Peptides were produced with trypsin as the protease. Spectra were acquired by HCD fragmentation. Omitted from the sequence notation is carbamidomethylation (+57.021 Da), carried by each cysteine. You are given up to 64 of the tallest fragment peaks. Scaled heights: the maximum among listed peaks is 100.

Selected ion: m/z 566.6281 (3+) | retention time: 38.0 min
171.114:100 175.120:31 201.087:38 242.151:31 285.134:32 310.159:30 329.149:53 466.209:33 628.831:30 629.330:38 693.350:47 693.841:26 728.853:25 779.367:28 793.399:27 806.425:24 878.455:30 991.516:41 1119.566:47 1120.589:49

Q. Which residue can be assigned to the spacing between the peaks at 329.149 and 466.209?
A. The spacing comes out at 137.060. That corresponds to histidine (H), residue mass 137.059.

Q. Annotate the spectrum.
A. 329.149 -> y2, 466.209 -> y3, 806.425 -> y6, 628.831 -> y10 2+, 693.350 -> y11 2+, 171.114 -> b2, 242.151 -> b3, 201.087 -> int. AE, 285.134 -> int. HF, 629.330 -> y10 2+ isotope

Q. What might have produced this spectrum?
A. LGAAEIEHALVQHFY, 0.99

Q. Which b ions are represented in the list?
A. b2 and b3.

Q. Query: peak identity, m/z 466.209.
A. Peak m/z 466.209 -> y3: the last 3 residues (HFY), charge 1+.

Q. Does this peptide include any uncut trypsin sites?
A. No missed cleavages.

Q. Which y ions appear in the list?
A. y2, y3, y6, y10 and y11.